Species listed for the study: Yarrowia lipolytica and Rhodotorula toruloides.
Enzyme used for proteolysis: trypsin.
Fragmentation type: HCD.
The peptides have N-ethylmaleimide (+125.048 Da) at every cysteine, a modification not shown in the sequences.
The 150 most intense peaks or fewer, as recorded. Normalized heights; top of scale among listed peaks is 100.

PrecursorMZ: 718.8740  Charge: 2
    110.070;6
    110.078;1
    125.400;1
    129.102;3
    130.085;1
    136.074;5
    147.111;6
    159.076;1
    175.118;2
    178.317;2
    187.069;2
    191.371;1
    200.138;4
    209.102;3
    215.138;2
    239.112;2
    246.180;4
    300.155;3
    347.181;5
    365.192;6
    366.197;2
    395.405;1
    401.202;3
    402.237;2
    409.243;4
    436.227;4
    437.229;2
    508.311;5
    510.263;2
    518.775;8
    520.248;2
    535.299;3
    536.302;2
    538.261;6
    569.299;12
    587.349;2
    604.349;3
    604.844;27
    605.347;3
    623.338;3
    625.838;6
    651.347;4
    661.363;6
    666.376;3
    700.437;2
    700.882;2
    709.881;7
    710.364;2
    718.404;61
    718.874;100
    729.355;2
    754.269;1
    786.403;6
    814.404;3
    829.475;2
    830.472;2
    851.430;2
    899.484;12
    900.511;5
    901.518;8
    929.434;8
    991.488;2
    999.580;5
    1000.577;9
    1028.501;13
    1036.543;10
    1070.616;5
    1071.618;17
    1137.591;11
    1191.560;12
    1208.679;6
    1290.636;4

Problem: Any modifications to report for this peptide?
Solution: Negative.

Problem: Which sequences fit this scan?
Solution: DAITHLYDVYVK
Conf.: 0.99
Could also be: nothing close

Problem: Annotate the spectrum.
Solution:
ion	m/z
precursor(2+)	718.874
b(9)	1028.501
y(7)	899.484
y(9)(2+)	569.299
b(10)	1191.560
y(9)	1137.591
y(8)	1036.543
y(8)(2+)	518.775
b(8)	929.434
y(1)	147.111
immonium H	110.070
y(6)	786.403
b(5)	538.261
y(11)(2+)	661.363
y(10)(2+)	625.838
immonium Y	136.074
y(4)	508.311
b(11)	1290.636
b(6)	651.347
y(3)	409.243
y(2)	246.180
y(5)	623.338
b(7)	814.404
y(1)-18	129.102
b(4)	401.202
b(3)	300.155
b(5)-18	520.248
int TH	239.112
int IT	215.138
b(2)	187.069
y(8)-17(2+)	510.263
precursor-17(2+)	710.364
y(1)-17	130.085
a(2)	159.076
Likely interfering peptide: NIHAVAELAEIVR, 2+, precursor 717.91. Ions: y(1) 175.118, b(3) 365.192, b(4) 436.227, b(5) 535.299, y(5) 587.349, y(6) 700.437, y(7) 829.475, y(8) 900.511, y(9) 999.580, y(10) 1070.616